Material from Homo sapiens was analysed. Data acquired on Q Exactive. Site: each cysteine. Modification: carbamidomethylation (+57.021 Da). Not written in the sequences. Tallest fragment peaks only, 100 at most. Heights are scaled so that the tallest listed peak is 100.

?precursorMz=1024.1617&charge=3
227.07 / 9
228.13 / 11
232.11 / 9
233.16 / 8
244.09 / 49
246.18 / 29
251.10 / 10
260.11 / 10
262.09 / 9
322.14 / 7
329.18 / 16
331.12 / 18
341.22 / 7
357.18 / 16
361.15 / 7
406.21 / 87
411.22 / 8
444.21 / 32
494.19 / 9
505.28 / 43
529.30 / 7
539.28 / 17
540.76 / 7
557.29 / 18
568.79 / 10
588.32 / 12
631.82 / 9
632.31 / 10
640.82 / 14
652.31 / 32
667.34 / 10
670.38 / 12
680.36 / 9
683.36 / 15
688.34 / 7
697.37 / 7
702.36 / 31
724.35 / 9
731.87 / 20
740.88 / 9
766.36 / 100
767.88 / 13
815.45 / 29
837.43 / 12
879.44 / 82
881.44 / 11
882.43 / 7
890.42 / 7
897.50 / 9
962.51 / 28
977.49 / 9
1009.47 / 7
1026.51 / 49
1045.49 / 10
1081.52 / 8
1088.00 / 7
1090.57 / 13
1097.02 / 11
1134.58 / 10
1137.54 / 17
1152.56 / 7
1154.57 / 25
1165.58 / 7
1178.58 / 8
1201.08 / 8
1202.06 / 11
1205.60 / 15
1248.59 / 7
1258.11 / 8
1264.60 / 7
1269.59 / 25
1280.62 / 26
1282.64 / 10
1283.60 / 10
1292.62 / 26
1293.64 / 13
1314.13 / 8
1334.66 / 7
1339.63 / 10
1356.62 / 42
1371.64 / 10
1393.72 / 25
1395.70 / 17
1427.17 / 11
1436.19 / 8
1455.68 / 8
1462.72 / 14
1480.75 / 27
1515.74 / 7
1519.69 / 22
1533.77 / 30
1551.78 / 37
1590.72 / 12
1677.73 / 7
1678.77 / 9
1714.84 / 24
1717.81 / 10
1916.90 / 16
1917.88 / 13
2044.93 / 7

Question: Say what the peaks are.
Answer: 766.36 = y6 | 406.21 = y3 | 879.44 = y7 | 1026.51 = y8 | 244.09 = int(QD) | 505.28 = y4 | 1356.62 = y11 | 1551.78 = b14 | 652.31 = y5 | 444.21 = b4 | 702.36 = y6-CH4SO | 1533.77 = b14-H2O | 815.45 = y7-CH4SO | 246.18 = y2 | 962.51 = y8-CH4SO | 1480.75 = b13 | 1280.62 = b11 | 1292.62 = y11-CH4SO | 1154.57 = y9 | 1269.59 = y10 | 1393.72 = b12 | 1714.84 = b15 | 1519.69 = y12 | 731.87 = b13-H2O²⁺ | 331.12 = int(SDQ) | 557.29 = b5 | 539.28 = b5-H2O | 1137.54 = y9-NH3 | 329.18 = b3 | 1916.90 = b17 | 357.18 = int(QDL) | 1205.60 = y10-CH4SO | 640.82 = b11²⁺ | 1917.88 = b17 13C | 767.88 = b14-NH3²⁺ | 1293.64 = y11-CH4SO 13C | 1090.57 = y9-CH4SO | 670.38 = b6 | 1590.72 = y13 | 588.32 = y5-CH4SO | 228.13 = int(VQ) | 1427.17 = y24-NH3²⁺ | 260.11 = int(VC) | 632.31 = b11-NH3²⁺ | 1339.63 = y23-CH4SO²⁺ | 1371.64 = y23²⁺ | 1283.60 = b22²⁺ | 251.10 = int(YS) | 494.19 = int(YSDQ) | 262.09 = int(NM[Oxidation]) | 740.88 = b13²⁺ | 897.50 = b8 | 631.82 = b11-H2O²⁺ | 232.11 = int(VC-CO) | 1455.68 = y12-CH4SO | 1314.13 = y22²⁺ | 1677.73 = y14 | 361.15 = int(NM[Oxidation]V) | 697.37 = b12²⁺ | 1248.59 = y21-H2O²⁺ | 2044.93 = b18 | 322.14 = int(SAY) | 1088.00 = b19-NH3²⁺ | 529.30 = a5 | 341.22 = int(LLN) | 1165.58 = b10 | 1009.47 = y8-NH3 | 688.34 = b12-H2O²⁺

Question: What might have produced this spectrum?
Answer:
1. TVQDLLNLMHDLSAYSDQFLNM[Oxidation]VCVK - 0.99

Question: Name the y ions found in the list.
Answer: y2, y3, y4, y5, y6, y7, y8, y9, y10, y11, y12, y13, y14, y22 and y23.